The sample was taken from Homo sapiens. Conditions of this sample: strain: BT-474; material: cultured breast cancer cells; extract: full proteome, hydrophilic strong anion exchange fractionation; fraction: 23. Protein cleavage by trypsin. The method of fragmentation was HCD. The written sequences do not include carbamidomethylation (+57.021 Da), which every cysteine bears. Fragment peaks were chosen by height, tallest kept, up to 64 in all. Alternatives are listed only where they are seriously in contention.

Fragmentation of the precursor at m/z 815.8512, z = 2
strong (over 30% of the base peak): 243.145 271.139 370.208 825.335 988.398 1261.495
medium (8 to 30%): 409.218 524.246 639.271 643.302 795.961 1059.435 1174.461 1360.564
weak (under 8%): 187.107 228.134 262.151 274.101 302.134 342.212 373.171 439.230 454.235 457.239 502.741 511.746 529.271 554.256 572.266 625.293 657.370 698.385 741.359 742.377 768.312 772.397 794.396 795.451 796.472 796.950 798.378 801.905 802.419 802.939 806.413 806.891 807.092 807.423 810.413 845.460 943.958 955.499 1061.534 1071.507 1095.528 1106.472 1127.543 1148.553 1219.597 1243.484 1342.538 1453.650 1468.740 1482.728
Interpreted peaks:
  262.151 y2+
  409.218 y3+
  524.246 y4+
  639.271 y5+
  768.312 y6+
  825.335 y7+
  988.398 y8+
  1059.435 y9+
  1174.461 y10+
  1261.495 y11+
  1360.564 y12+
  271.139 b3+
  370.208 b4+
  457.239 b5+
  572.266 b6+
  643.302 b7+
  1243.484 y11-H2O+
  439.230 b5-H2O+
  554.256 b6-H2O+
  625.293 b7-H2O+
  243.145 a3+
  342.212 a4+
  187.107 int(VS)
  274.101 int(SDA)
  302.134 int(VSD)
  373.171 int(VSDA)
Plausible peptides:
  [Carbamyl]-GGLVSDAYGEDDFSR: 99%
Formula: C68H99N19O28
Backbone bonds with an ion: 11 of 14
From protein: SAP30-binding protein (SAP30BP, Q9UHR5)
Organism: Homo sapiens